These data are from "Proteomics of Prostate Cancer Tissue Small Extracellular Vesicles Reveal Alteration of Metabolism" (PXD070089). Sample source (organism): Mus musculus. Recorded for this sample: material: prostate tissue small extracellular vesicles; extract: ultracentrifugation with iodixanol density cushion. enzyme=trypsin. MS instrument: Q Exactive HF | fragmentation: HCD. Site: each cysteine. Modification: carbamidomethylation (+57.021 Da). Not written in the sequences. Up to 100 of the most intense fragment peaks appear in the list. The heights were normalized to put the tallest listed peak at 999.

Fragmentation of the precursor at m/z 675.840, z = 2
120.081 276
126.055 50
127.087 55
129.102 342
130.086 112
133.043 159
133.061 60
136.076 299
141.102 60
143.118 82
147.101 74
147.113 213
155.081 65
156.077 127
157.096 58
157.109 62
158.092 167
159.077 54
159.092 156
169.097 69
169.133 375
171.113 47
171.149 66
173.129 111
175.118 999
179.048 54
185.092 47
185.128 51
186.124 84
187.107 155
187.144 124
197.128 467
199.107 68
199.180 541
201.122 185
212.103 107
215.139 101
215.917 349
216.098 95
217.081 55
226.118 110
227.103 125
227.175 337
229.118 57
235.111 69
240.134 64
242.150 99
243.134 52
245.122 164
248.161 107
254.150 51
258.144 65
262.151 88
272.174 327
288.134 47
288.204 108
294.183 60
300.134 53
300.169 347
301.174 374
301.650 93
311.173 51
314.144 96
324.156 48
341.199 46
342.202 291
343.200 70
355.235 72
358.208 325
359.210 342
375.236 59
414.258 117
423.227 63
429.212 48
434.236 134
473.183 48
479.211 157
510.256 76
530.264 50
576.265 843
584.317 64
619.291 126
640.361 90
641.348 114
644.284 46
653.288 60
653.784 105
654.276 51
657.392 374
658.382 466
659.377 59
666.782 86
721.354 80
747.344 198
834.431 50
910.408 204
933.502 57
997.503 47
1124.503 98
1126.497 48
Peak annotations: y1 at 147.113; y5 at 619.291; y7 at 747.344; y8 at 910.408; y10 at 1124.503; b2 at 227.175; b3 at 342.202; y1-H2O at 129.102; y1-NH3 at 130.086; y2-NH3 at 258.144; a2 at 199.180; immonium C(cam) at 133.043; immonium Y at 136.076
Possible sequences:
  LLDVYAGPCSQK (prob. 85%)
PTMs: only the fixed ones
Molecular formula: C59H95N15O19S
Intensity explained: 20%
Bonds covered: 6 of 11
Protein's organism: Mus musculus
Observed mass: 1349.665 Da